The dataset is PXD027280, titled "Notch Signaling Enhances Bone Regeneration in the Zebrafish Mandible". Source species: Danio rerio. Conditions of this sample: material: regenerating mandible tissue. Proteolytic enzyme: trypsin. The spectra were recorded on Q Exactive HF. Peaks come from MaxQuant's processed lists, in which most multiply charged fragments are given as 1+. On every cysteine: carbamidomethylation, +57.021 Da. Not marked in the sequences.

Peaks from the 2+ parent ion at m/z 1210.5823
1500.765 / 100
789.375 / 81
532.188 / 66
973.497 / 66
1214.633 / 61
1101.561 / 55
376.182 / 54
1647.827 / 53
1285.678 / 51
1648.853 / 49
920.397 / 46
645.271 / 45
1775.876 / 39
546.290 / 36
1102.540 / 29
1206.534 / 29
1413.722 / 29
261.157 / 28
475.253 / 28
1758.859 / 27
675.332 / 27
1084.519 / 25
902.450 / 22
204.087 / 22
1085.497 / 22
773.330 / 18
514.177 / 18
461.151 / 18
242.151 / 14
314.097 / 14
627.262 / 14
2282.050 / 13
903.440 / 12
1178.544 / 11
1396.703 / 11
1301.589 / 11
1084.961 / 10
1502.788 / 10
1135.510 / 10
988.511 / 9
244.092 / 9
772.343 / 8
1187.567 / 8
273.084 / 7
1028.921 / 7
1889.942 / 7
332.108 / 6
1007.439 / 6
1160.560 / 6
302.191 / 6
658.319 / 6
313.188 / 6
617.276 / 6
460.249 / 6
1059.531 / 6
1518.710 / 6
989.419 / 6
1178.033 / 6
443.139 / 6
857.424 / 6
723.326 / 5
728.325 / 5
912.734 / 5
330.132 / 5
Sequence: DSEEALQFSQAIQAINEAVDNK 99%
Calculated monoisotopic mass: 2419.1503 Da
Precursor error: -0.1 ppm
Share of listed intensity explained: 81%
Bonds covered: 18 of 21
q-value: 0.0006
Source protein: Ras GTPase-activating-like protein IQGAP1 isoform X1 (iqgap1, A0AC58FXE0)
Position in protein: 615-636
Organism: Danio rerio
Order not fixed by the main ion series: D1-E3, N21-K22
Peak annotations:
1500.765 / 100 (y14)
789.375 / 81 (y7)
532.188 / 66 (b5)
973.497 / 66 (y9)
1214.633 / 61 (y11)
1101.561 / 55 (y10)
376.182 / 54 (y3)
1647.827 / 53 (y15)
1285.678 / 51 (y12)
1648.853 / 49 (n/a)
920.397 / 46 (b8)
645.271 / 45 (b6)
1775.876 / 39 (y16)
546.290 / 36 (y5)
1102.540 / 29 (n/a)
1206.534 / 29 (b11)
1413.722 / 29 (y13)
261.157 / 28 (y2)
475.253 / 28 (y4)
1758.859 / 27 (y16-17)
675.332 / 27 (y6)
1084.519 / 25 (y10-17)
902.450 / 22 (y8)
204.087 / 22 (n/a)
1085.497 / 22 (n/a)
773.330 / 18 (b7)
514.177 / 18 (b5-18)
461.151 / 18 (b4)
242.151 / 14 (int(LQ))
314.097 / 14 (b3-18)
627.262 / 14 (b6-18)
2282.050 / 13 (n/a)
903.440 / 12 (n/a)
1178.544 / 11 (n/a)
1396.703 / 11 (y13-17)
1301.589 / 11 (b12-18)
1084.961 / 10 (n/a)
1502.788 / 10 (n/a)
1135.510 / 10 (b10)
988.511 / 9 (n/a)
244.092 / 9 (int(NE))
772.343 / 8 (y7-17)
1187.567 / 8 (n/a)
273.084 / 7 (n/a)
1028.921 / 7 (n/a)
1889.942 / 7 (n/a)
332.108 / 6 (b3)
1007.439 / 6 (b9)
1160.560 / 6 (n/a)
302.191 / 6 (n/a)
658.319 / 6 (n/a)
313.188 / 6 (int(ALQ))
617.276 / 6 (a6)
460.249 / 6 (n/a)
1059.531 / 6 (n/a)
1518.710 / 6 (b14)
989.419 / 6 (b9-18)
1178.033 / 6 (n/a)
443.139 / 6 (b4-18)
857.424 / 6 (n/a)
723.326 / 5 (n/a)
728.325 / 5 (n/a)
912.734 / 5 (n/a)
330.132 / 5 (int(EEA))